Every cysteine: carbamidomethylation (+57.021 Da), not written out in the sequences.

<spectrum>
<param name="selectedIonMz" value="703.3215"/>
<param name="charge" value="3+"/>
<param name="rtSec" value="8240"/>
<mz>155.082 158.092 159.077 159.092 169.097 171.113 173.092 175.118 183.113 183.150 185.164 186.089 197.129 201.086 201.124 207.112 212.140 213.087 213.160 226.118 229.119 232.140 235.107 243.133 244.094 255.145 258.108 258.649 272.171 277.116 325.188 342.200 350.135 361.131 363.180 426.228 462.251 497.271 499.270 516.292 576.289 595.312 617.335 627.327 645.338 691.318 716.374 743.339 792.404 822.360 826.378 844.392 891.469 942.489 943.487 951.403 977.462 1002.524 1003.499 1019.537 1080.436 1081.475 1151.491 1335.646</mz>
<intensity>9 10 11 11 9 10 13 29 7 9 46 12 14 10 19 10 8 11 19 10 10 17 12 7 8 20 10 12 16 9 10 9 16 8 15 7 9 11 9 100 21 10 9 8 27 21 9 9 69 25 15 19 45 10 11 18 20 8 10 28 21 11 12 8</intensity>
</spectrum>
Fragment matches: {"y1-NH3": 158.09, "a2": 171.11, "y1": 175.12, "y2": 232.14, "int. PQV": 325.19, "y3": 363.18, "b4": 426.23, "y4": 462.25, "b5": 497.27, "y5": 576.29, "y6": 691.32, "b7": 743.34, "y7": 822.36, "b8-H2O": 826.38, "b8": 844.39, "y8": 951.40, "y9": 1080.44, "y10": 1151.49}
Possible peptides:
1) TPQVAMDTLAEEMDNVMGR | confident, 99%
Mods: none
Calculated mass: 2106.9384 Da
Intensity explained: 27%
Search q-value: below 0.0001
Taxon: Cupriavidus metallidurans
Looks chimeric with: LVEAGFSASDIQVFEPFPR (3+), giving b2 213.16, y2 272.17, b3 342.20, y4 516.29, y5 645.34, y6 792.40, y7 891.47, b10 977.46

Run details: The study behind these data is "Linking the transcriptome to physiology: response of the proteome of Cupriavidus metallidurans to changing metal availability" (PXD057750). The biological material was derived from Cupriavidus metallidurans CH34. The sample: medium: Tris-buffered mineral salt medium with sodium gluconate. The peptides result from digestion with trypsin. Spectra were acquired by HCD fragmentation; the instrument was Orbitrap Exploris 480.